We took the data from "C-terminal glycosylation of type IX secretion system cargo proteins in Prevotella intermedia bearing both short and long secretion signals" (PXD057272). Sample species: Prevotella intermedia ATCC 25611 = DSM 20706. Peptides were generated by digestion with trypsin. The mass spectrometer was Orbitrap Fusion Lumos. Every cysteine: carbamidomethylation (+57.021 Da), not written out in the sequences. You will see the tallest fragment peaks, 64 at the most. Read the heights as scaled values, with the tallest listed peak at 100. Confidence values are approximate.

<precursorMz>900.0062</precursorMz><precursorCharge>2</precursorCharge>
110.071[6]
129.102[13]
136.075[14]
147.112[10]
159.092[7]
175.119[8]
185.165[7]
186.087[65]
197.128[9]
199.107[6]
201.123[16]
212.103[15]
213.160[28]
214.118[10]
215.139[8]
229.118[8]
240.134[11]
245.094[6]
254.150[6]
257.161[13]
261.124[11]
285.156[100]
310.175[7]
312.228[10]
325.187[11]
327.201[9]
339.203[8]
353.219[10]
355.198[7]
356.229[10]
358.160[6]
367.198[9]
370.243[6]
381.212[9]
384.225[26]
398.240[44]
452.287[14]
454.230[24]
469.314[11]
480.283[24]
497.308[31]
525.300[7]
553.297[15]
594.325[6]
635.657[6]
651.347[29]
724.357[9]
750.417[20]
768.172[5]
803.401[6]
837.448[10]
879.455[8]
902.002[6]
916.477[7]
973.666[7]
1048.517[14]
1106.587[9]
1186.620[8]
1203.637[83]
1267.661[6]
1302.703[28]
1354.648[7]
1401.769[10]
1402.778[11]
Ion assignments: y1 +K at 147.112, y2 +Y at 310.175, y3 +G at 367.198, y4 +I at 480.283, y5 +N at 594.325, y6 +G at 651.347, y7 +V at 750.417, y8 +E at 879.455, y10 +NL at 1106.587, y11 +P at 1203.637, y12 +V at 1302.703, y13 +V at 1401.769, b2 +AN at 186.087, b3 +V at 285.156, b4 +L at 398.240, b5 +V at 497.308, y1-H2O at 129.102, y11-NH3 at 1186.620, b4-NH3 at 381.212, a3 at 257.161, a4 at 370.243, a5 at 469.314, int(VL-CO) at 185.165, int(VP) at 197.128, int(EV-CO) at 201.123, int(PN) at 212.103, int(VL) at 213.160, int(NV) at 214.118, int(EV) at 229.118, int(VLV) at 312.228, int(PNL) at 325.187, int(NVL) at 327.201, int(VGNI) at 384.225, int(PNLE) at 454.230, int(PNLEV) at 553.297, Y immonium at 136.075, y13 iso1 at 1402.778
Suggested sequence: ANVLVVPNLEVGNIGYK 0.99
Modified residues: none | Theoretical neutral mass: 1797.9989 Da | Precursor error: -0.6 ppm | Intensity explained: 78% | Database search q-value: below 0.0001